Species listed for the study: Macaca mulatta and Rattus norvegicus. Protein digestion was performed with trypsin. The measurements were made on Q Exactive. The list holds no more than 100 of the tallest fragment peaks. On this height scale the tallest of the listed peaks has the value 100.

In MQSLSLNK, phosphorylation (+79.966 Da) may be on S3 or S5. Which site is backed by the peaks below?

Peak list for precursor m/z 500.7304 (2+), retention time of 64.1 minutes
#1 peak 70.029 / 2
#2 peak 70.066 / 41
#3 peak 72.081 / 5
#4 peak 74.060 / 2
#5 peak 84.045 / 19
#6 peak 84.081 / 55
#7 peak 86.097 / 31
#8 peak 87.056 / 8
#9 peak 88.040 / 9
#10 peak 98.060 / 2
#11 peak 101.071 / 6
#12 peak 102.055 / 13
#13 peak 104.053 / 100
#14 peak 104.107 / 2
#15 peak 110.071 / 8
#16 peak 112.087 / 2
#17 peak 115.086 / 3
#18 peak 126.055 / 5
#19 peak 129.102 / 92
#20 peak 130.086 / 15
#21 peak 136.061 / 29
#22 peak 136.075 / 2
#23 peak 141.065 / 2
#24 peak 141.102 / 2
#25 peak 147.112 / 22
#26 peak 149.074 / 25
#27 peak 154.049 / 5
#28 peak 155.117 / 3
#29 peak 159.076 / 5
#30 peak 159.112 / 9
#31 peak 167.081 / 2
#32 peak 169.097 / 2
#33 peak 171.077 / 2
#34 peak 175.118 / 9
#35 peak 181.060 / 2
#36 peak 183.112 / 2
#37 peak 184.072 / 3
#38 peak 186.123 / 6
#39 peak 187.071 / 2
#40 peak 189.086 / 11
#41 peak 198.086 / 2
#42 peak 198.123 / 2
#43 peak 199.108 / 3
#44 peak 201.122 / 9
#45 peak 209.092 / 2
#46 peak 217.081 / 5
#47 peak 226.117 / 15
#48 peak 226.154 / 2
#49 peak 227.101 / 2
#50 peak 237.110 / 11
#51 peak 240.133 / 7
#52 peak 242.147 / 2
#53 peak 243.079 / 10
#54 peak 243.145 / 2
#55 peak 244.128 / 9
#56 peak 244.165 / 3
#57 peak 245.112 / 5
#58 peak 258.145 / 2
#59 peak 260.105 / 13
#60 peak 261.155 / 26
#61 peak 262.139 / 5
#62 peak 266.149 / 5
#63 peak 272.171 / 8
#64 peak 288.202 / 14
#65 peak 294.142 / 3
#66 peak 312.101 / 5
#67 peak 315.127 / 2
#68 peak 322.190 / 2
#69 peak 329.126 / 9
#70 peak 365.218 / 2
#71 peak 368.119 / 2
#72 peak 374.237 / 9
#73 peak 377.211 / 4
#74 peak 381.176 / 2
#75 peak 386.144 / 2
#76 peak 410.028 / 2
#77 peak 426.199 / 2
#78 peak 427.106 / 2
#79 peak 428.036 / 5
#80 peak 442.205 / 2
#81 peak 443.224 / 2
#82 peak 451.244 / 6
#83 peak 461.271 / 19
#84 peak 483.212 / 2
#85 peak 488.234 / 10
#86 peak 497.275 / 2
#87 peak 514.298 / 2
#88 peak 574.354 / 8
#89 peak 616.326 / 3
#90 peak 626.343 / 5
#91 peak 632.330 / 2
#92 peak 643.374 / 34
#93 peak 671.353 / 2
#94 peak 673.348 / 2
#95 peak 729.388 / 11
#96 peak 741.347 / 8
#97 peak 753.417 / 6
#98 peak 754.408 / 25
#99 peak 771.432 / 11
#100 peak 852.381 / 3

S3, not S5, is consistent with b3 at 427.106, y4 at 461.271 and y5 at 574.354. The position is S3, as in MQS(ph)LSLNK.

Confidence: very high
Ion assignments: 104.053 immonium M, 129.102 y1-H2O, 84.081 immonium K-NH3, 643.374 y6-H3PO4, 86.097 immonium L/I, 261.155 y2, 147.112 y1, 461.271 y4, 84.045 immonium Q-NH3, 130.086 y1-NH3, 260.105 b2, 771.432 y7-H3PO4, 243.079 b2-NH3, 329.126 b3-H3PO4, 244.128 y2-NH3, 374.237 y3, 574.354 y5, 741.347 y6, 87.056 immonium N, 101.071 immonium Q, 852.381 y7-NH3, 442.205 b4-H3PO4, 243.145 y2-H2O, 368.119 internal S(ph)LS, 426.199 y7-H2O^2, 322.190 y6-H3PO4^2, 427.106 b3